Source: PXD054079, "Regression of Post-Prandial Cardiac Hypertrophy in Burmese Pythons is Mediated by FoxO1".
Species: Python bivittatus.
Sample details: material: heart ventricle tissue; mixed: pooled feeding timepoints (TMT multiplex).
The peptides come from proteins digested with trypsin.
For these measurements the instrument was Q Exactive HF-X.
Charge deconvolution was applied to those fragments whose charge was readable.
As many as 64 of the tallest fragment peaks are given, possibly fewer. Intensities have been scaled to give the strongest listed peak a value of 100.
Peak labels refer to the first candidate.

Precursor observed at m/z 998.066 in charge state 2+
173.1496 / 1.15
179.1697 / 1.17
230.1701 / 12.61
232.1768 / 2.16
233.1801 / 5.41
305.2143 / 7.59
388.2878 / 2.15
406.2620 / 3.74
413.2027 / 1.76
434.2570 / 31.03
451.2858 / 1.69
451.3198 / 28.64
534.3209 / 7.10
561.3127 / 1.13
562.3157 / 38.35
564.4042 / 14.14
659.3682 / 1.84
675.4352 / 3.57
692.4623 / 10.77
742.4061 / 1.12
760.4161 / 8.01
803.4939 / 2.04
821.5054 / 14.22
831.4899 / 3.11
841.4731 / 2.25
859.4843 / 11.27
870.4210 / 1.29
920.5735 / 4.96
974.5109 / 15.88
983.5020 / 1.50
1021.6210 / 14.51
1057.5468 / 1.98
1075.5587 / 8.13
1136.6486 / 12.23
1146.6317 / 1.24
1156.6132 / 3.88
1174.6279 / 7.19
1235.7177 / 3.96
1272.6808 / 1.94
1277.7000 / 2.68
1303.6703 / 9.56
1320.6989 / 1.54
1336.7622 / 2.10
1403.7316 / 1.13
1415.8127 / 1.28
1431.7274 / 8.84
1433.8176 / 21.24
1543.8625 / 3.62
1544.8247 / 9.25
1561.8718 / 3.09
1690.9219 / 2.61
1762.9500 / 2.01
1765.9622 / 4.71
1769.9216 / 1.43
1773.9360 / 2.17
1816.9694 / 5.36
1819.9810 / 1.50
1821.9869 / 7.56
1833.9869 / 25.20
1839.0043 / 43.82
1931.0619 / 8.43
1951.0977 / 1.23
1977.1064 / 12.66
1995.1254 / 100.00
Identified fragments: {"451.3198": "y1", "564.4042": "y2", "692.4623": "y3", "821.5054": "y4", "920.5735": "y5", "1021.6210": "y6", "1136.6486": "y7", "1235.7177": "y8", "1336.7622": "y9", "1433.8176": "y10", "1561.8718": "y11", "434.2570": "b1", "562.3157": "b2", "659.3682": "b3", "760.4161": "b4", "859.4843": "b5", "974.5109": "b6", "1075.5587": "b7", "1174.6279": "b8", "1303.6703": "b9", "1431.7274": "b10", "1544.8247": "b11", "675.4352": "y3-NH3", "803.4939": "y4-H2O", "1415.8127": "y10-H2O", "1543.8625": "y11-H2O", "742.4061": "b4-H2O", "841.4731": "b5-H2O", "1057.5468": "b7-H2O", "1156.6132": "b8-H2O", "406.2620": "a1", "534.3209": "a2", "831.4899": "a5", "1146.6317": "a8", "1403.7316": "a10", "1995.1254": "prec", "413.2027": "internal-PTVD", "305.2143": "tag ion"}
Rank 1: (+304.21)-EQPTVDTVEQLK(+304.21)
Estimated confidence: 0.99
Chemical formula: C75[13C]14H149N17[15N]4O29; Calculated mass: 1994.1181 Da; Backbone bonds with an ion: 11 of 11; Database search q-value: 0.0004; From protein: A-kinase anchor protein 12 isoform X1 (AKAP12, A0A9F3QTQ0); Residues: 436-447; Species: Python bivittatus; Order not shown by the fragments: none